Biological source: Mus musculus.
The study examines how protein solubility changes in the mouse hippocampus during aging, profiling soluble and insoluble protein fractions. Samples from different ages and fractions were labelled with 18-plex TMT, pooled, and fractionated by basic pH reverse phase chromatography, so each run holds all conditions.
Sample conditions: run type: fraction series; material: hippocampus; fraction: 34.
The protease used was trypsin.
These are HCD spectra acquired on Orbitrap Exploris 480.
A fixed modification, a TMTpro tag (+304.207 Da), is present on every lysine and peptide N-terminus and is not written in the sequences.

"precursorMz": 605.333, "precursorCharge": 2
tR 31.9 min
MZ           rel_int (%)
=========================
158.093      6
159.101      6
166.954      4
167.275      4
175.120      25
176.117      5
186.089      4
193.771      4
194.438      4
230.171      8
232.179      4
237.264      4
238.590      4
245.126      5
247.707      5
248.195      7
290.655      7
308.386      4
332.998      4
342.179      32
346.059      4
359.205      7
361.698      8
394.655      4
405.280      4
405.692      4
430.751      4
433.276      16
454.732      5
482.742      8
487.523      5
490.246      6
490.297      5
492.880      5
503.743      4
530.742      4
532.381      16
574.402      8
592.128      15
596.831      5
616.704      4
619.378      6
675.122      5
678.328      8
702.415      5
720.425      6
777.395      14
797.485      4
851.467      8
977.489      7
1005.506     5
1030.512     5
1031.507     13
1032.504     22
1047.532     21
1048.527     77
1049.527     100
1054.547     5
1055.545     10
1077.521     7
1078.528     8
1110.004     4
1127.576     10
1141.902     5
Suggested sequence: QVSTMPSR [secure]
Chemical formula: C44[13C]7H89N13[15N]2O16S
Calculated monoisotopic mass: 1208.6508 Da
Cleavages seen: 6 of 7
From protein: Frmpd3 (Frmpd3, A0A3G0YW97)
Residues: 1191-1198
Taxon: Mus musculus
Measured neutral mass: 1208.651 Da
Order taken from the database: P6-S7
Peak identities:
- y3-NH3, 342.179
- y1, 175.120
- b1, 433.276
- y7, 777.395
- b5, 851.467
- y6, 678.328
- y3, 359.205
- b4, 720.425
- b3, 619.378
- y1-NH3, 158.093
- y4, 490.246
- y2-NH3, 245.126
- b4-H2O, 702.415
- a1, 405.280